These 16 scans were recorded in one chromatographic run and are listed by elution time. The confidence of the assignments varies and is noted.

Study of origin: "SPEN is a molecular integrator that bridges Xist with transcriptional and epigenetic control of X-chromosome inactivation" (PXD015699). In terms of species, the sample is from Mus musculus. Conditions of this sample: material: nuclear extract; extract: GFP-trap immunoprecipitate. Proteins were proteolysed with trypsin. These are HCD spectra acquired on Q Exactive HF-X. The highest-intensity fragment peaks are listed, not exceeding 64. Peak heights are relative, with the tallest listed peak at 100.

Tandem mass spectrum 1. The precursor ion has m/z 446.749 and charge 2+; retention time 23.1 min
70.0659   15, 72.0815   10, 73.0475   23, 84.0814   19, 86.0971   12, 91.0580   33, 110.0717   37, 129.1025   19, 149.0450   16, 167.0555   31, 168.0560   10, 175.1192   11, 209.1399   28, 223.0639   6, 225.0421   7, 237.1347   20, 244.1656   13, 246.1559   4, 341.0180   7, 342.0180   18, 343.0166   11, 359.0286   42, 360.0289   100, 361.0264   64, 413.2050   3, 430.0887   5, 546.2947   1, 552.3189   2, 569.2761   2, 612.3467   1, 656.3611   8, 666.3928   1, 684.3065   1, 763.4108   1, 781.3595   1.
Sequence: HVPDVTPK (90%)
Modified residues: none
Calculated monoisotopic mass: 891.4814 Da
Bond coverage: 2 of 7
Annotation: 70.07 -> immonium P | 72.08 -> immonium V | 84.08 -> immonium K-NH3 | 110.07 -> immonium H | 129.10 -> y1-H2O | 209.14 -> a2 | 237.13 -> b2 | 244.17 -> y2 | 413.21 -> int. PDVT | 656.36 -> y6

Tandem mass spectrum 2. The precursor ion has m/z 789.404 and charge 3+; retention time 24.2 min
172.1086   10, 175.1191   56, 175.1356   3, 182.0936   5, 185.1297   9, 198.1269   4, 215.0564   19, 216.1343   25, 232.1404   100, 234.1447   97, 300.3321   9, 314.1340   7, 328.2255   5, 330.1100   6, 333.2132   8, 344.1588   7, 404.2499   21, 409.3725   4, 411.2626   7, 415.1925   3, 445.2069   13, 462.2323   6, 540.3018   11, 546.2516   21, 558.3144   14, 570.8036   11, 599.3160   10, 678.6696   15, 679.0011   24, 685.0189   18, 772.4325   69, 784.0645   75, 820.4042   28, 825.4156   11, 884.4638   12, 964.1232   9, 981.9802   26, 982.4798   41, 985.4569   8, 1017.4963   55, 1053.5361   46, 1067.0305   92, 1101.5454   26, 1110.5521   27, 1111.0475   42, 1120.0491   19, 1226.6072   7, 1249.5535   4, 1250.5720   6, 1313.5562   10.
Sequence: LAEERPEKGSEQERPPEAVSK (90%)
Modified residues: none
Calculated monoisotopic mass: 2365.1874 Da
Bond coverage: 10 of 20
Annotation: 185.13 -> b2 | 216.13 -> y2-H2O | 234.14 -> y2 | 333.21 -> y3 | 404.25 -> y4 | 415.19 -> int. EER | 570.80 -> y10^2+ | 599.32 -> b5 | 685.02 -> y18^3+ | 820.40 -> b14^2+ | 825.42 -> b7 | 981.98 -> b17^2+ | 982.48 -> b17^2+ iso1 | 1017.50 -> b18^2+ | 1067.03 -> b19^2+ | 1101.55 -> b20-H2O^2+ | 1110.55 -> b20^2+ | 1111.05 -> b20^2+ iso1 | 1226.61 -> b11

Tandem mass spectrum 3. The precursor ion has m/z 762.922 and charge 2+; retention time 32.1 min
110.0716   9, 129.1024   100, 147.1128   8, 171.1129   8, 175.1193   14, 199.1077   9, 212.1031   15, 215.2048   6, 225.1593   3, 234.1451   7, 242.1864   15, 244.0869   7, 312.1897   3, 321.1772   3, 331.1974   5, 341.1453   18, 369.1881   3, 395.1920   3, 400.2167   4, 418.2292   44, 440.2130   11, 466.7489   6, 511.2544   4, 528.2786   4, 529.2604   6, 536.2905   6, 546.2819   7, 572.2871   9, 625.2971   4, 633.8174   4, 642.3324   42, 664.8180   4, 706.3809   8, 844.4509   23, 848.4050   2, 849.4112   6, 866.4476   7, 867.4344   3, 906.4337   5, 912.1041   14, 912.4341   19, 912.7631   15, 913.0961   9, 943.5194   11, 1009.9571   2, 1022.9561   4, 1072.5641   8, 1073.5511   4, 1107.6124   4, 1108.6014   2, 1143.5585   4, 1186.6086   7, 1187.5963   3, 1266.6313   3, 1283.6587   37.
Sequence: LKPNEVANIQPSSK (99%)
Modified residues: none
Calculated monoisotopic mass: 1523.8308 Da
Bond coverage: 10 of 13
Annotation: 129.10 -> y1-H2O | 147.11 -> y1 | 171.11 -> int. VA | 212.10 -> int. PN | 225.16 -> b2-NH3 | 234.15 -> y2 | 242.19 -> b2 | 321.18 -> y3 | 341.15 -> int. PNE | 400.22 -> y4-H2O | 418.23 -> y4 | 440.21 -> int. PNEV | 511.25 -> int. PNEVA | 528.28 -> y5-H2O | 529.26 -> y5-NH3 | 625.30 -> int. PNEVAN | 633.82 -> y12-NH3^2+ | 642.33 -> y12^2+ | 706.38 -> y13^2+ | 844.45 -> y8 | 943.52 -> y9 | 1072.56 -> y10 | 1107.61 -> b10 | 1186.61 -> y11 | 1266.63 -> y12-NH3 | 1283.66 -> y12

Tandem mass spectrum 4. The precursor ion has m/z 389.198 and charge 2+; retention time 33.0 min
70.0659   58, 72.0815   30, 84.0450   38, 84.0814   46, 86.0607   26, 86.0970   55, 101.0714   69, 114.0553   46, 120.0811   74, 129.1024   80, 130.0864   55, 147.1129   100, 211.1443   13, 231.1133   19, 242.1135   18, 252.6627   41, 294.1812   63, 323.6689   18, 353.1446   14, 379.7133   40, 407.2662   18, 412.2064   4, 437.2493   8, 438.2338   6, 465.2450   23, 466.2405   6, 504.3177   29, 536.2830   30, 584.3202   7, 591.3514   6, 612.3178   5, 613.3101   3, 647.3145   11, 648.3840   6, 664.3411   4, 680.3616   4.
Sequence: [+42.0106]-AQFGGQK (90%)
Modified residues: acetylation on the N-terminus
Calculated monoisotopic mass: 776.3817 Da
Bond coverage: 3 of 6
Annotation: 84.05 -> immonium Q-NH3 | 84.08 -> immonium K-NH3 | 86.06 -> a1 | 101.07 -> immonium Q | 114.06 -> b1 | 120.08 -> immonium F | 129.10 -> y1-H2O | 130.09 -> y1-NH3 | 147.11 -> y1 | 242.11 -> b2 | 536.28 -> y5 | 647.31 -> y6-NH3 | 664.34 -> y6

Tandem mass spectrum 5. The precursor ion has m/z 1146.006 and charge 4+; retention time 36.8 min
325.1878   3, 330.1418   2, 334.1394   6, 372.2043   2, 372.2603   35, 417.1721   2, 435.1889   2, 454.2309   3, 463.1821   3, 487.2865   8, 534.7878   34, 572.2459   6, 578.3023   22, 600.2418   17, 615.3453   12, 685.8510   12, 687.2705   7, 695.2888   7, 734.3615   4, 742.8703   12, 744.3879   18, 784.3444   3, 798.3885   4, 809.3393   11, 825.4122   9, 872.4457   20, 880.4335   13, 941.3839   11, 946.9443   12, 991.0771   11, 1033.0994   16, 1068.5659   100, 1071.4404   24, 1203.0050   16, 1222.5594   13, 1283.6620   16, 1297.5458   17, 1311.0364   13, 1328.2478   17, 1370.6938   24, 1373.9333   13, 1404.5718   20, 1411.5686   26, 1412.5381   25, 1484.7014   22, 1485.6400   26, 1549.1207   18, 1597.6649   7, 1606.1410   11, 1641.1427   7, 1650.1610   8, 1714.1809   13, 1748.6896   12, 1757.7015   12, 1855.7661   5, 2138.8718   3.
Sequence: GEFEHSETREGETQSGTFEHESQSDFQNSQSPVQEQDKPK (90%)
Modified residues: none
Calculated monoisotopic mass: 4579.9872 Da
Bond coverage: 18 of 39
Annotation: 325.19 -> int. PVQ | 330.14 -> int. QNS | 334.14 -> b3 | 372.26 -> y3 | 417.17 -> int. NSQS | 435.19 -> a4 | 454.23 -> int. PVQE | 463.18 -> b4 | 487.29 -> y4 | 534.79 -> y9^2+ | 572.25 -> a5 | 578.30 -> y10^2+ | 600.24 -> b5 | 615.35 -> y5 | 685.85 -> y12^2+ | 687.27 -> b6 | 734.36 -> y13-NH3^2+ | 742.87 -> y13^2+ | 744.39 -> y6 | 798.39 -> y14-NH3^2+ | 809.34 -> b14^2+ | 872.45 -> y7 | 880.43 -> y15^2+ | 941.38 -> b25^3+ | 1033.10 -> b27^3+ | 1068.57 -> y9 | 1203.01 -> b21^2+ | 1283.66 -> y11 | 1370.69 -> y12 | 1411.57 -> b25^2+ | 1549.12 -> b27^2+ | 1606.14 -> b28^2+ | 1641.14 -> b29-NH3^2+ | 1748.69 -> b31-NH3^2+ | 2138.87 -> b19

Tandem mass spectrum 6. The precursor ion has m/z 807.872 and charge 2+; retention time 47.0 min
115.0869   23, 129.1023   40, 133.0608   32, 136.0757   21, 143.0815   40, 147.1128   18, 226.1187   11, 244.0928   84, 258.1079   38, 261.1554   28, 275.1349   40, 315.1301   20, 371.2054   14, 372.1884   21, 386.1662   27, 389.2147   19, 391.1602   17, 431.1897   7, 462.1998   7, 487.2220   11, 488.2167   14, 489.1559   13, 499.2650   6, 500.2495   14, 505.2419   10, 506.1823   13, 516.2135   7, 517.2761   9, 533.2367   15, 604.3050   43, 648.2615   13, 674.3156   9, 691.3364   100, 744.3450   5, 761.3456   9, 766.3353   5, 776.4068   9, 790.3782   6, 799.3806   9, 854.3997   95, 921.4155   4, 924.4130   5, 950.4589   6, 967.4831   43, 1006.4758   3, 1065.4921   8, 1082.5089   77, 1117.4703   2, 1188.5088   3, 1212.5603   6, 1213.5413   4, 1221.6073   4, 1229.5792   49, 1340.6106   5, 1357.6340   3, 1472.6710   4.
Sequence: AADQFDLYSSQQNK (99%)
Modified residues: none
Calculated monoisotopic mass: 1613.7322 Da
Bond coverage: 12 of 13
Annotation: 115.09 -> a2 | 129.10 -> y1-H2O | 136.08 -> immonium Y | 143.08 -> b2 | 147.11 -> y1 | 244.09 -> int. DQ | 258.11 -> b3 | 261.16 -> y2 | 315.13 -> int. ADQ | 371.21 -> y3-H2O | 372.19 -> y3-NH3 | 386.17 -> b4 | 389.21 -> y3 | 391.16 -> int. DQF | 431.19 -> int. SSQQ | 462.20 -> int. ADQF | 499.27 -> y4-H2O | 500.25 -> y4-NH3 | 505.24 -> a5 | 516.21 -> b5-NH3 | 517.28 -> y4 | 533.24 -> b5 | 604.31 -> y5 | 648.26 -> b6 | 674.32 -> y6-NH3 | 691.34 -> y6 | 761.35 -> b7 | 854.40 -> y7 | 924.41 -> b8 | 950.46 -> y8-NH3 | 967.48 -> y8 | 1065.49 -> y9-NH3 | 1082.51 -> y9 | 1212.56 -> y10-NH3 | 1229.58 -> y10 | 1340.61 -> y11-NH3 | 1357.63 -> y11 | 1472.67 -> y12

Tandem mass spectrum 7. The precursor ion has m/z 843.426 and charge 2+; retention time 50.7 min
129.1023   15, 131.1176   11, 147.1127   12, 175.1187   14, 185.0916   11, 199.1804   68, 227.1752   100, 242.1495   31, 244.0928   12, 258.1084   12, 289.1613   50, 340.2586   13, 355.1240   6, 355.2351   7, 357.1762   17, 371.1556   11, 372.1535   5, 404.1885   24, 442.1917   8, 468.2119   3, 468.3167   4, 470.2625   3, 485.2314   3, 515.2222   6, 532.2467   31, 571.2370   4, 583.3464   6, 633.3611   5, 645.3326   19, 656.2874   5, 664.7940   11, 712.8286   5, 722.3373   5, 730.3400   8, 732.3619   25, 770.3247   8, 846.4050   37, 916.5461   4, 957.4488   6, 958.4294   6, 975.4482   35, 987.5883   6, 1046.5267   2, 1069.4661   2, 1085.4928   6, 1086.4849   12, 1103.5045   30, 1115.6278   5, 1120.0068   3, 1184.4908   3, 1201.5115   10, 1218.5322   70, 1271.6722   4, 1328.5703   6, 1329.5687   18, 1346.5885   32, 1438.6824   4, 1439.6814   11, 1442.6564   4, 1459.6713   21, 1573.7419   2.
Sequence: LLLQDQENSLQDNR (99%)
Modified residues: none
Calculated monoisotopic mass: 1684.8380 Da
Bond coverage: 12 of 13
Annotation: 175.12 -> y1 | 199.18 -> a2 | 227.18 -> b2 | 242.15 -> int. LQ | 244.09 -> int. QD | 258.11 -> int. QE | 289.16 -> y2 | 340.26 -> b3 | 355.24 -> int. LLQ | 357.18 -> int. LQD | 372.15 -> int. QDQ | 404.19 -> y3 | 468.32 -> b4 | 470.26 -> int. LLQD | 485.23 -> int. LQDQ | 515.22 -> y4-NH3 | 532.25 -> y4 | 583.35 -> b5 | 645.33 -> y5 | 664.79 -> y11-H2O^2+ | 730.34 -> y12^2+ | 732.36 -> y6 | 846.41 -> y7 | 958.43 -> y8-NH3 | 975.45 -> y8 | 1085.49 -> y9-H2O | 1086.48 -> y9-NH3 | 1103.50 -> y9 | 1201.51 -> y10-NH3 | 1218.53 -> y10 | 1328.57 -> y11-H2O | 1329.57 -> y11-NH3 | 1346.59 -> y11 | 1442.66 -> y12-NH3 | 1459.67 -> y12

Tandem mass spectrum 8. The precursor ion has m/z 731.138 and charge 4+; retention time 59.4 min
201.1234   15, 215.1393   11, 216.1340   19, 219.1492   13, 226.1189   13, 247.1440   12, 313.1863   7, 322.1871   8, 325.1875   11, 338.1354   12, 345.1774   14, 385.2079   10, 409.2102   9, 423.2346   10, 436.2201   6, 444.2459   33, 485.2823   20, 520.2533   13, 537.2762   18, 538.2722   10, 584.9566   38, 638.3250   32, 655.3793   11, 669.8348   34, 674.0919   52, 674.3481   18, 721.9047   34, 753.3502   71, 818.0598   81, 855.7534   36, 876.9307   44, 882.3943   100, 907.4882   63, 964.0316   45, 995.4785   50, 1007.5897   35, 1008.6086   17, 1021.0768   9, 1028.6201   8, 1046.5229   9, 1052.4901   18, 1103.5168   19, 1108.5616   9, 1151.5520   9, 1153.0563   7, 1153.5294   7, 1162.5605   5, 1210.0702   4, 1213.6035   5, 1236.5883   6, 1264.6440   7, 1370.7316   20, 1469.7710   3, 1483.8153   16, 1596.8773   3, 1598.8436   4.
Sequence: SKEVPVKEKPSFELSGALLEDTNTFR (90%)
Modified residues: none
Calculated monoisotopic mass: 2920.5182 Da
Bond coverage: 11 of 25
Annotation: 201.12 -> int. LS | 216.13 -> b2 | 313.19 -> int. KPS | 322.19 -> y2 | 345.18 -> b3 | 423.23 -> y3 | 444.25 -> b4 | 520.25 -> y4-NH3 | 537.28 -> y4 | 638.33 -> y5 | 753.35 -> y6 | 882.39 -> y7 | 907.49 -> b17^2+ | 964.03 -> b18^2+ | 995.48 -> y8 | 1007.59 -> b9-H2O | 1108.56 -> y9

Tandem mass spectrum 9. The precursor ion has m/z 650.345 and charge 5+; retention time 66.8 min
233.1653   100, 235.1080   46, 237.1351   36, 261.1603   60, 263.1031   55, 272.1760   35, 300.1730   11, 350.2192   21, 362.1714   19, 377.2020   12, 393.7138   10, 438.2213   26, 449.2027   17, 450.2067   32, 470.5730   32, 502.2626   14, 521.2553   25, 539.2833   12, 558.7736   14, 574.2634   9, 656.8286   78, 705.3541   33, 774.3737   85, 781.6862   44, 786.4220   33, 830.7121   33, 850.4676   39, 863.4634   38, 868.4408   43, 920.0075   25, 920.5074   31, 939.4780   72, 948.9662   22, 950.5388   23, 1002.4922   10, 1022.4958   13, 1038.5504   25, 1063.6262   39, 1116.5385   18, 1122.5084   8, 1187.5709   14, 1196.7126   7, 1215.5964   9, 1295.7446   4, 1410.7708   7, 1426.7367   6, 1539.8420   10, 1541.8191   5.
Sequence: WIEDVKDSQLRELLLPPPDTKPGQTESR (90%)
Modified residues: none
Calculated monoisotopic mass: 3246.6885 Da
Bond coverage: 7 of 27
Annotation: 272.18 -> a2 | 300.17 -> b2 | 377.20 -> b6-H2O^2+ | 438.22 -> y12^3+ | 470.57 -> y13^3+ | 502.26 -> y9^2+ | 539.28 -> int. PPDTK | 656.83 -> y12^2+ | 705.35 -> y13^2+ | 774.37 -> y7 | 863.46 -> b14^2+ | 920.01 -> b15^2+ | 920.51 -> b15^2+ iso1 | 1215.60 -> y11

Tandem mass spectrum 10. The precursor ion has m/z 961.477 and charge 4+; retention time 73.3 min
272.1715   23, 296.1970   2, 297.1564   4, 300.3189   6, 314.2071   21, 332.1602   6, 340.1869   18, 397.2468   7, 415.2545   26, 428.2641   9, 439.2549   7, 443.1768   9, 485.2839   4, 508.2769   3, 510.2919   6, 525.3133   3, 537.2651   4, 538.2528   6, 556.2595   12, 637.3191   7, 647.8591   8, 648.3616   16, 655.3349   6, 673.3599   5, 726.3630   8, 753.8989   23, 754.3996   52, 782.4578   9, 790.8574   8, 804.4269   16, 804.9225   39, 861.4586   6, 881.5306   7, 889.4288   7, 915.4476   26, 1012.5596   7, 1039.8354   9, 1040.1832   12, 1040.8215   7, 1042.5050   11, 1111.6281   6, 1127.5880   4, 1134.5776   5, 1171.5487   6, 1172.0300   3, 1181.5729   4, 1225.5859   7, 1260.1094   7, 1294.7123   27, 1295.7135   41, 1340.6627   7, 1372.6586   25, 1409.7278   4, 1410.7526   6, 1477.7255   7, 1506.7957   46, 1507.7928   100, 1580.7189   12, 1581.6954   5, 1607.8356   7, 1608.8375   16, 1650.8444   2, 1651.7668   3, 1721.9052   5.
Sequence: DTPELVAYPLPQASSSYM[+15.9949]HGGSPSGSVVMVSGLHQLK (90%)
Modified residues: oxidation on M18
Calculated monoisotopic mass: 3841.8655 Da
Bond coverage: 12 of 36
Annotation: 297.16 -> int. PQA | 332.16 -> int. AYP | 340.19 -> int. PEL | 439.25 -> int. PELV | 443.18 -> b4 | 510.29 -> int. PELVA | 525.31 -> y4 | 538.25 -> b5-H2O | 556.26 -> b5 | 637.32 -> b6-H2O | 655.33 -> b6 | 726.36 -> b7 | 782.46 -> y7 | 804.43 -> y16-H2O^2+ | 804.92 -> y16-NH3^2+ | 861.46 -> y18-H2O^2+ | 881.53 -> y8 | 889.43 -> b8 | 915.45 -> y27^3+ | 1012.56 -> y9 | 1039.84 -> y30^3+ | 1111.63 -> y10 | 1260.11 -> y25^2+ | 1340.66 -> y27-CH4SO^2+ | 1372.66 -> y27^2+ | 1477.73 -> y29^2+ | 1607.84 -> y16-H2O | 1608.84 -> y16-NH3 | 1721.91 -> y18-H2O
Apparently also in the isolation window: TVITPDPNLSIDQVGVPR/2 at m/z 961.02, with 272.17 -> y2 | 314.21 -> b3 | 415.25 -> b4 | 428.26 -> y4 | 1294.71 -> y12 | 1409.73 -> y13 | 1506.80 -> y14

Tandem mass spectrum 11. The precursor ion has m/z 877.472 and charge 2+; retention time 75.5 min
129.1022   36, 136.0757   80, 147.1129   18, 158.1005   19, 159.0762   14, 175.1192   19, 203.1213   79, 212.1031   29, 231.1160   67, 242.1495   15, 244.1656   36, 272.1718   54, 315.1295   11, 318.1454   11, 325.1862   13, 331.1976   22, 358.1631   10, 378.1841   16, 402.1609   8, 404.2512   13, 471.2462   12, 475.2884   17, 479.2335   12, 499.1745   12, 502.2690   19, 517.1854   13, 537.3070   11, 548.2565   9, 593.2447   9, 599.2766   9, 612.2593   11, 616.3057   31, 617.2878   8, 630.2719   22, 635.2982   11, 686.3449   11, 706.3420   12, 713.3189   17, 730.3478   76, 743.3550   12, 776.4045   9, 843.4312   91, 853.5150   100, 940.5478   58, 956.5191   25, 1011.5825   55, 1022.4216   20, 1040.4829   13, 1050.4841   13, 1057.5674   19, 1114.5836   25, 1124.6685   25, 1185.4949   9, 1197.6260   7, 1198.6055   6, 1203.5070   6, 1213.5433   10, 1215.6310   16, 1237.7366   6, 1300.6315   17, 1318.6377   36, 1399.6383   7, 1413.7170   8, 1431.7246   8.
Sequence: GAADSDLLASPPAIASLGK (99%)
Modified residues: none
Calculated monoisotopic mass: 1752.9258 Da
Bond coverage: 10 of 18
Annotation: 129.10 -> y1-H2O | 147.11 -> y1 | 315.13 -> b4 | 402.16 -> b5 | 404.25 -> y4 | 475.29 -> y5 | 499.17 -> b6-H2O | 517.19 -> b6 | 612.26 -> b7-H2O | 630.27 -> b7 | 743.36 -> b8 | 853.52 -> y9 | 940.55 -> y10 | 1011.58 -> y11 | 1124.67 -> y12 | 1237.74 -> y13

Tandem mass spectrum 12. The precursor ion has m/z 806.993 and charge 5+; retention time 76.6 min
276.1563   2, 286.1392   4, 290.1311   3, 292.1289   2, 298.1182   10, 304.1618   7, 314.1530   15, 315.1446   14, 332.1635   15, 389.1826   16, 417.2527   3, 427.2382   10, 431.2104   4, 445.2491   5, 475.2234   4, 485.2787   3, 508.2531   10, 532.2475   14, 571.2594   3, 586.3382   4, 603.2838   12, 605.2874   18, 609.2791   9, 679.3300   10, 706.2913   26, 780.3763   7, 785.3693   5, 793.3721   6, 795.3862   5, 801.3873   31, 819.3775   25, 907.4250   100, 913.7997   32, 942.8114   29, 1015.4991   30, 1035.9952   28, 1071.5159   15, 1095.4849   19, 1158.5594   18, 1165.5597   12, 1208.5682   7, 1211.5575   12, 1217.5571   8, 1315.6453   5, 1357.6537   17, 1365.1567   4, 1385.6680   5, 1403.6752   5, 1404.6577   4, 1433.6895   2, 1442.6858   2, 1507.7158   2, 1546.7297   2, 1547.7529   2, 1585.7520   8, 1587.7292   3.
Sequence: LMWQSSSVVFHTGAGISTASGIPDFRGPHGVWTMEER (90%)
Modified residues: none
Calculated monoisotopic mass: 4029.9254 Da
Bond coverage: 9 of 36
Annotation: 304.16 -> y2 | 431.21 -> b3 | 605.29 -> y15^3+ | 801.39 -> y13^2+ | 907.43 -> y15^2+ | 1015.50 -> b20-H2O^2+ | 1036.00 -> y18^2+ | 1071.52 -> y19^2+ | 1365.16 -> y26^2+ | 1385.67 -> b12-H2O | 1403.68 -> b12 | 1433.69 -> y27^2+ | 1442.69 -> b13-H2O | 1547.75 -> y29-H2O^2+

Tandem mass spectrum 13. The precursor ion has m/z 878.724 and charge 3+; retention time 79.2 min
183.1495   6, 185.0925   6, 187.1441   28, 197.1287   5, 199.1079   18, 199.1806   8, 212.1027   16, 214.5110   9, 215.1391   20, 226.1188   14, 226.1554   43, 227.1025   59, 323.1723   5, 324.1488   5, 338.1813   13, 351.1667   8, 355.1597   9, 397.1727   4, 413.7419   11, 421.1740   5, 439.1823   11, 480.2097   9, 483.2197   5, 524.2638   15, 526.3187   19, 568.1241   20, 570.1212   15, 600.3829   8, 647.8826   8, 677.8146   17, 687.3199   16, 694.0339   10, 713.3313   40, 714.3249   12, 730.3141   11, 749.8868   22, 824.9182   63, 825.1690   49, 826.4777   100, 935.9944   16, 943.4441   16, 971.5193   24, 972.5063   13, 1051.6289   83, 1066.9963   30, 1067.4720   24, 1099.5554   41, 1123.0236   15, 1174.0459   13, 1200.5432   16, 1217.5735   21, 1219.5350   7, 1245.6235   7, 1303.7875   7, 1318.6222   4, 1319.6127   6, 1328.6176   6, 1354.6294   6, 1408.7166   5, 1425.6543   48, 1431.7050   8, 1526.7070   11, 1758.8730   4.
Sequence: [-17.0265]-QAAPEPDPSTMTPQEQQQYWYR (90%)
Modified residues: cyclisation to pyroglutamate on the N-terminus
Calculated monoisotopic mass: 2633.1493 Da
Bond coverage: 9 of 21
Annotation: 226.12 -> a3 | 323.17 -> a4 | 338.18 -> y2 | 351.17 -> b4 | 480.21 -> b5 | 524.26 -> y3 | 687.32 -> y4 | 713.33 -> y10^2+ | 943.44 -> y6 | 1200.54 -> y8 | 1425.65 -> y10 | 1526.71 -> y11

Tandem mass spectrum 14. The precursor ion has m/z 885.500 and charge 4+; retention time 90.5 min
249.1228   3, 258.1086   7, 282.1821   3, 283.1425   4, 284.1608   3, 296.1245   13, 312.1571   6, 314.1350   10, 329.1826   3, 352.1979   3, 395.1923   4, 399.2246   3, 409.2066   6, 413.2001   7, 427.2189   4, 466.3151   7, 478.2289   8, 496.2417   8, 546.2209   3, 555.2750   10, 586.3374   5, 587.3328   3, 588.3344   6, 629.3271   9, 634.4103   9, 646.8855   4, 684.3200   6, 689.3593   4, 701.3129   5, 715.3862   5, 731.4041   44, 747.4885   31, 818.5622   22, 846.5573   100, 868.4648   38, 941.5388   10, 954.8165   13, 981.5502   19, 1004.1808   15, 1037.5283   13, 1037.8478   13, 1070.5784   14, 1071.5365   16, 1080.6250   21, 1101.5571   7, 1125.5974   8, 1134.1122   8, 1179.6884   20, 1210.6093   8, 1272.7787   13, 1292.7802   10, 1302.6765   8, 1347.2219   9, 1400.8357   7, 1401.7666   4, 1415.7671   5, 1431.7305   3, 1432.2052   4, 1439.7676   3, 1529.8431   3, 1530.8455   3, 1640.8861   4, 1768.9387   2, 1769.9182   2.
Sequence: RPIVPALVPESLQEQIQSNFIVVIHPGSTTLR (99%)
Modified residues: none
Calculated monoisotopic mass: 3537.9671 Da
Bond coverage: 17 of 31
Annotation: 258.11 -> int. QE | 282.18 -> b5^2+ | 296.12 -> int. PES-H2O | 314.14 -> int. PES | 329.18 -> int. SLQ | 427.22 -> int. PESL | 466.32 -> b4 | 555.28 -> int. PESLQ | 634.41 -> b6 | 646.89 -> y12^2+ | 684.32 -> int. PESLQE | 731.40 -> y7 | 747.49 -> b7 | 818.56 -> a8 | 846.56 -> b8 | 868.46 -> y8 | 941.54 -> y17^2+ | 981.55 -> y9 | 1080.63 -> y10 | 1125.60 -> y20-NH3^2+ | 1134.11 -> y20^2+ | 1179.69 -> y11 | 1272.78 -> b12 | 1292.78 -> y12 | 1347.22 -> y24^2+ | 1400.84 -> b13 | 1529.84 -> b14 | 1530.85 -> b14 iso1 | 1640.89 -> y15 | 1768.94 -> y16

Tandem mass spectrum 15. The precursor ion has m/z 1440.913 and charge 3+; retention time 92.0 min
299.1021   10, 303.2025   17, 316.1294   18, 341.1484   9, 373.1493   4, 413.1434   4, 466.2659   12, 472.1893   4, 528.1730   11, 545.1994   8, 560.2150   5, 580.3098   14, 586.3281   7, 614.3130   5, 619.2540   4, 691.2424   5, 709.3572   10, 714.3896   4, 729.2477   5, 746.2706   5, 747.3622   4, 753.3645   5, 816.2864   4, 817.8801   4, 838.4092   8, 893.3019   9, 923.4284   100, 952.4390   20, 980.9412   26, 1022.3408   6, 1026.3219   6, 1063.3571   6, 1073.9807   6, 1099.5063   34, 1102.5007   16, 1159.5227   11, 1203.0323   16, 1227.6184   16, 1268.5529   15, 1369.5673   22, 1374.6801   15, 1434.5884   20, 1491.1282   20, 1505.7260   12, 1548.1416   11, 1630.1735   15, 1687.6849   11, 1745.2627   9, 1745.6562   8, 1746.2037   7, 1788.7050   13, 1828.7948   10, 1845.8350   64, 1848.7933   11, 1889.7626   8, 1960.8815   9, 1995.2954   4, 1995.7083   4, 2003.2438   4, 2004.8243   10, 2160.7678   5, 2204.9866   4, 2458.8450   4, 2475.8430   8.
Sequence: WEGGDSNSDDYDLESDMSNGWDPNEMFKFNEENYGVK (99%)
Modified residues: none
Calculated monoisotopic mass: 4319.7120 Da
Bond coverage: 25 of 36
Annotation: 303.20 -> y3 | 316.13 -> b2 | 341.15 -> int. PNE | 373.15 -> b3 | 466.27 -> y4 | 472.19 -> int. PNEM | 545.20 -> b5 | 580.31 -> y5 | 614.31 -> y10^2+ | 619.25 -> int. PNEMF | 709.36 -> y6 | 729.25 -> b7-NH3 | 746.27 -> b7 | 753.36 -> y12^2+ | 816.29 -> b8-NH3 | 817.88 -> y13^2+ | 838.41 -> y7 | 923.43 -> y15^2+ | 952.44 -> y8 | 980.94 -> y16^2+ | 1063.36 -> b10 | 1073.98 -> y17^2+ | 1099.51 -> y9 | 1102.50 -> y18^2+ | 1159.52 -> y19^2+ | 1203.03 -> y20^2+ | 1227.62 -> y10 | 1268.55 -> y21^2+ | 1369.57 -> y23^2+ | 1374.68 -> y11 | 1505.73 -> y12 | 1548.14 -> y26^2+ | 1828.79 -> y15-NH3 | 1845.84 -> y15 | 1960.88 -> y16 | 2458.85 -> b22-NH3 | 2475.84 -> b22

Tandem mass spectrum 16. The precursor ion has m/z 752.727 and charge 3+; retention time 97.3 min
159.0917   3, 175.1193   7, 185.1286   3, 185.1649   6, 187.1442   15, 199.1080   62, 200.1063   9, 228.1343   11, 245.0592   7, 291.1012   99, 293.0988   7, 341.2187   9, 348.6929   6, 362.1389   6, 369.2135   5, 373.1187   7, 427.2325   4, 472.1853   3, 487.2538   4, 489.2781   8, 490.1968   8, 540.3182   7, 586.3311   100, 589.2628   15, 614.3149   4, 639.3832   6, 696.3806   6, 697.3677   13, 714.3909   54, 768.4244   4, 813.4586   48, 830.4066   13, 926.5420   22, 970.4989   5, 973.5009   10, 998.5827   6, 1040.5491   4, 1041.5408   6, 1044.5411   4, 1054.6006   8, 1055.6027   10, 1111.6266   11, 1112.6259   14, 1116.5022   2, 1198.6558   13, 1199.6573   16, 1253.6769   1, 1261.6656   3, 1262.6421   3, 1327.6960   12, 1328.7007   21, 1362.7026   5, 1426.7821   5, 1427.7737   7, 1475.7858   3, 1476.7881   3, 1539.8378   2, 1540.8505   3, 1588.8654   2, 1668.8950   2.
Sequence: SPWIETDIGYPALINKEGPR (55%) / another sequence or form (45%)
Annotation: 159.09 -> immonium W | 175.12 -> y1 | 341.22 -> int. LIN | 586.33 -> y5 | 813.46 -> y7 | 926.54 -> y8 | 1041.54 -> b19^2+